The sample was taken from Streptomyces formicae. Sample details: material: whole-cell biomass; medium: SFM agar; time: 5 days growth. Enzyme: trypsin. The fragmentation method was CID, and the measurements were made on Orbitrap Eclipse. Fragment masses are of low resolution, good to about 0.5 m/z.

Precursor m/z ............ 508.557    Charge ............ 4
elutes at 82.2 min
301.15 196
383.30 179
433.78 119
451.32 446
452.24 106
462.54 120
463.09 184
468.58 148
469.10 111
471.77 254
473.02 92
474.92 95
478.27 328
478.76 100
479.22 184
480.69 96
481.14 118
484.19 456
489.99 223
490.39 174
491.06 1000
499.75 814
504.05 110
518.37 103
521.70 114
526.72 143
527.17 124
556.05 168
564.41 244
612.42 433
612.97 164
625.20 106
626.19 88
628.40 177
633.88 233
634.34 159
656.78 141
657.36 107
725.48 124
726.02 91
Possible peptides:
- [TMTpro]-LPLHTMFVSHLK[TMTpro] (confidence 99%)
Elemental formula: C83[13C]14H157N19[15N]4O21S; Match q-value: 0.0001; From protein: Alanine racemase N-terminal domain-containing protein (KY5_4040, A0A291QBW1); Protein positions: 173-184
Peak annotations:
301.15 196 <?>
383.30 179 <?>
433.78 119 <b5++>
451.32 446 <y1+>
452.24 106 <y1+ isotope>
462.54 120 <?>
463.09 184 <?>
468.58 148 <?>
469.10 111 <?>
471.77 254 <?>
473.02 92 <?>
474.92 95 <?>
478.27 328 <?>
478.76 100 <?>
479.22 184 <?>
480.69 96 <?>
481.14 118 <?>
484.19 456 <?>
489.99 223 <?>
490.39 174 <?>
491.06 1000 <?>
499.75 814 <b6++>
504.05 110 <?>
518.37 103 <?>
521.70 114 <?>
526.72 143 <?>
527.17 124 <?>
556.05 168 <?>
564.41 244 <y2+>
612.42 433 <?>
612.97 164 <?>
625.20 106 <?>
626.19 88 <?>
628.40 177 <b3+>
633.88 233 <y8++>
634.34 159 <?>
656.78 141 <?>
657.36 107 <?>
725.48 124 <?>
726.02 91 <?>